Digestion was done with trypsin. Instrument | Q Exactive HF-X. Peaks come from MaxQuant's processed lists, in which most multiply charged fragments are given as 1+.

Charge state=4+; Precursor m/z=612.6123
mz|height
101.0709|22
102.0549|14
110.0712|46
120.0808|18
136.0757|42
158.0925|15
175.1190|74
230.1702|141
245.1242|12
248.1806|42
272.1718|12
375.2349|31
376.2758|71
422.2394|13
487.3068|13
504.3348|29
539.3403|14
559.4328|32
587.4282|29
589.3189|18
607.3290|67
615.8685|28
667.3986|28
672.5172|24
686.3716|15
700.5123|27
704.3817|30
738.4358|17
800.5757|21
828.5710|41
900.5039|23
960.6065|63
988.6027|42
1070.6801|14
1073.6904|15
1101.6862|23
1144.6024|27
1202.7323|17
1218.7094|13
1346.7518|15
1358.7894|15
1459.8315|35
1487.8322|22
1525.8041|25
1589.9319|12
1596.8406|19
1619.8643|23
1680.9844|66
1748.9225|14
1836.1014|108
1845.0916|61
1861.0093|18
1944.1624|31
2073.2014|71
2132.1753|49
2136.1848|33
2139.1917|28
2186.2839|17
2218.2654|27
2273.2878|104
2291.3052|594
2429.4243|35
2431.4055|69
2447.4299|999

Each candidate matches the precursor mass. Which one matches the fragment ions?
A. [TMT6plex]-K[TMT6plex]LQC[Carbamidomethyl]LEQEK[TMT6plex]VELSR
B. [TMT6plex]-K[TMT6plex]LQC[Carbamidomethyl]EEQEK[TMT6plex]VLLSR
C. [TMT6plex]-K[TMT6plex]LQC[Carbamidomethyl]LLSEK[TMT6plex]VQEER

[TMT6plex]-K[TMT6plex]LQC[Carbamidomethyl]LEQEK[TMT6plex]VELSR (A).

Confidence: 99%
Ion assignments: 2447.4299 precursor; 230.1702 tag ion; 175.1190 y1; 2073.2014 b11; 960.6065 y6; 1845.0916 b9; 988.6027 b4; 828.5710 b3; 1459.8315 y10; 559.4328 a1; 375.2349 y3; 1944.1624 b10; 587.4282 b1; 615.8685 b6 2+; 700.5123 b2; 672.5172 a2; 1619.8643 y11; 1101.6862 b5; 101.0709 immonium Q; 1487.8322 b8; 800.5757 a3; 1861.0093 y13; 2186.2839 b12; 1346.7518 y9; 1073.6904 a5; 158.0925 y1-NH3; 1358.7894 b7; 102.0549 immonium E; 245.1242 y2-NH3